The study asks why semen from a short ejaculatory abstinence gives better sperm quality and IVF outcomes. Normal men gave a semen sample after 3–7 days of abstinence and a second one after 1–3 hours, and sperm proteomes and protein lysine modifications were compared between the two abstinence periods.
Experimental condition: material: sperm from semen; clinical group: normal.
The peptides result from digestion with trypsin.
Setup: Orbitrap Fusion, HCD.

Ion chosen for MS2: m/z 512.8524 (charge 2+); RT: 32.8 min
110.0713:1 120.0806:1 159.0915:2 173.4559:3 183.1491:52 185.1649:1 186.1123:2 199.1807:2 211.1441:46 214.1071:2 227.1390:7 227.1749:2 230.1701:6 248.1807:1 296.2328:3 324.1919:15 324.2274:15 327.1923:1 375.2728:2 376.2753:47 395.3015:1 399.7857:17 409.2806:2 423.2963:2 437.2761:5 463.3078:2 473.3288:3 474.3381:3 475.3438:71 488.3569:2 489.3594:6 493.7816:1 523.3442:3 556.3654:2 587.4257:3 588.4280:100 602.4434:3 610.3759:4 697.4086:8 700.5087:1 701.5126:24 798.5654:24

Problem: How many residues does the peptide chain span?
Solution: The peptide is 7 residues long.

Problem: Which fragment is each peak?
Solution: internal LP-CO 183.1491, internal II-CO 199.1807, internal LP 211.1441, b2 227.1390, internal II 227.1749, whole tag 230.1701, b3 324.1919, internal LPI 324.2274, y1 376.2753, y5^2 399.7857, a4 409.2806, internal PIIV 423.2963, b4 437.2761, y2 475.3438, y3 588.4280, y4 701.5126, y5 798.5654

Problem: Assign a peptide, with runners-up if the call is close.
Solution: (+42.01)-ALPIIVK(+229.16)
Conf.: very high
Alternative assignments: nothing close

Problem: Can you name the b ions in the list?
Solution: b2, b3 and b4.